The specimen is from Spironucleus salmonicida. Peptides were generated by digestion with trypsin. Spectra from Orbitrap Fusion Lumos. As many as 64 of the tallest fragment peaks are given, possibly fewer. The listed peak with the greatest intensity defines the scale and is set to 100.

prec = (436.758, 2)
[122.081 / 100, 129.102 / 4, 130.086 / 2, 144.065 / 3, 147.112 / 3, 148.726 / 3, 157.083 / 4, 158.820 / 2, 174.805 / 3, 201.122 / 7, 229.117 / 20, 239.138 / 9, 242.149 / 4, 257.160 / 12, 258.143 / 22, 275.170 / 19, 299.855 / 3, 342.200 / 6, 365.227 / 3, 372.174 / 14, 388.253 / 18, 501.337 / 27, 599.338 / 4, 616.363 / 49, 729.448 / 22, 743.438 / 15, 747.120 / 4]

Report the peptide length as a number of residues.
Residues: 7.

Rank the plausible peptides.
[Acetyl]-TLDLIQK (confidence 90%); or [Acetyl]-TIDILQK (confidence 5%)
Mass alone cannot separate the I and L versions.

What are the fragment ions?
{"y5": 616.363, "y4": 501.337, "y6": 729.448, "y2-NH3": 258.143, "internal LD": 229.117, "y2": 275.170, "y3": 388.253, "b3": 372.174, "y2-H2O": 257.160, "b2-H2O": 239.138, "internal LD-CO": 201.122, "internal LDL": 342.200, "y5-NH3": 599.338, "internal IQ": 242.149, "y1-H2O": 129.102, "y6++": 365.227, "y1": 147.112, "b1": 144.065, "y1-NH3": 130.086}

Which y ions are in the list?
y1, y2, y3, y4, y5 and y6.

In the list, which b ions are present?
b1 and b3.